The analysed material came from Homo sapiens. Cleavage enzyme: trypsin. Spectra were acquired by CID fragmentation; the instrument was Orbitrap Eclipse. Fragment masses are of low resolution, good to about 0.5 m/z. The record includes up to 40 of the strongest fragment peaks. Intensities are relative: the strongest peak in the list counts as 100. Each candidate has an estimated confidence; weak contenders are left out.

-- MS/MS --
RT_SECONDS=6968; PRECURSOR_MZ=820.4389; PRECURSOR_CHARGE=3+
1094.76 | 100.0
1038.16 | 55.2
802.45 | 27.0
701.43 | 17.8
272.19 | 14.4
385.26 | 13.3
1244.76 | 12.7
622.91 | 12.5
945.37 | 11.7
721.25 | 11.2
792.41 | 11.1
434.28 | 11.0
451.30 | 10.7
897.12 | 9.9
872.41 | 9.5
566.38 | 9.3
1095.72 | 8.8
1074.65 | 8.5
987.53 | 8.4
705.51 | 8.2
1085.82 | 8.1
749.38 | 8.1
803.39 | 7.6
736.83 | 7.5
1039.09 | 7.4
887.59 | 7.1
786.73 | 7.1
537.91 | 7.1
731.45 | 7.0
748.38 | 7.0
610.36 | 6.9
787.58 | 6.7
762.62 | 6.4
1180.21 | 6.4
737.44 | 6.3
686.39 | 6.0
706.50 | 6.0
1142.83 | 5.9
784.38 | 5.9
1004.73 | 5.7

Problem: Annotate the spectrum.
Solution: 272.19 is y2; 385.26 is y3; 686.39 is y5; 872.41 is y7; 987.53 is y8; 434.28 is b1; 731.45 is b4; 1074.65 is b7; 537.91 is b7++; 566.38 is b8++; 1244.76 is b9; 622.91 is b9++; 736.83 is b11++; 887.59 is b14++; 945.37 is b15++; 1038.16 is b16++; 1094.76 is b17++; 1004.73 is y18-H2O++; 1085.82 is b17-H2O++

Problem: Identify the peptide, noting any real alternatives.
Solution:
1) (tmtpro)-ELLATLEGLDLDGEDWLPR, 0.99

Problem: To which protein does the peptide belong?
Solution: Protein mono-ADP-ribosyltransferase PARP10 (PARP10, Q53GL7), residues 597 to 615.

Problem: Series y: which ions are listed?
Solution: y2, y3, y5, y7 and y8.

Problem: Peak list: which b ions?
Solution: b1, b4, b7, b8, b9, b11, b14, b15, b16 and b17.